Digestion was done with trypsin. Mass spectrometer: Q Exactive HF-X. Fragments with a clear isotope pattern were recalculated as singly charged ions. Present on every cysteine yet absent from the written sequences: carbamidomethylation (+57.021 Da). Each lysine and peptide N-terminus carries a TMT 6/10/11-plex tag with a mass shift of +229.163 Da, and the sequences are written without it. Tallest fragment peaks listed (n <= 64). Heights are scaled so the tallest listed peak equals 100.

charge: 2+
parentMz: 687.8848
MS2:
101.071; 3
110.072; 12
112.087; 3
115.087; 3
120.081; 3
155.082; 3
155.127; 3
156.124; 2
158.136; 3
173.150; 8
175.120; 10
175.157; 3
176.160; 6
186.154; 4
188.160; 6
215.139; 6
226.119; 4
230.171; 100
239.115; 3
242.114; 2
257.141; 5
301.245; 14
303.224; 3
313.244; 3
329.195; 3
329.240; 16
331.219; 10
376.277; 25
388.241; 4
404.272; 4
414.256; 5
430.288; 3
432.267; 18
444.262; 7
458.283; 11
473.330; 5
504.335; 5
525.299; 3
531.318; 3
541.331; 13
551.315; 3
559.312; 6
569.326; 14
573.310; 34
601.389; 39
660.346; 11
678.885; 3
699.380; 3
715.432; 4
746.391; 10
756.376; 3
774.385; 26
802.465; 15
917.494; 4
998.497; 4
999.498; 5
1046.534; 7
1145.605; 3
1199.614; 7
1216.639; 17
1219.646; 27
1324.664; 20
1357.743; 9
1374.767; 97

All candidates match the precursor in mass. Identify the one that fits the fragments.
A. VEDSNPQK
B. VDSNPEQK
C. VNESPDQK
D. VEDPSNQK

Which one? A, VEDSNPQK.

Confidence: firm, 99%
Fragment assignments: 230.171 tag ion | 1374.767 precursor | 601.389 y3 | 573.310 b3 | 774.385 b5 | 376.277 y1 | 329.240 b1 | 802.465 y5 | 301.245 a1 | 458.283 b2 | 660.346 b4 | 746.391 a5 | 1046.534 y7 | 504.335 y2 | 999.498 b7 | 715.432 y4 | 917.494 y6 | 756.376 b5-H2O | 430.288 a2 | 101.071 imm. Q | 678.885 precursor-H2O^2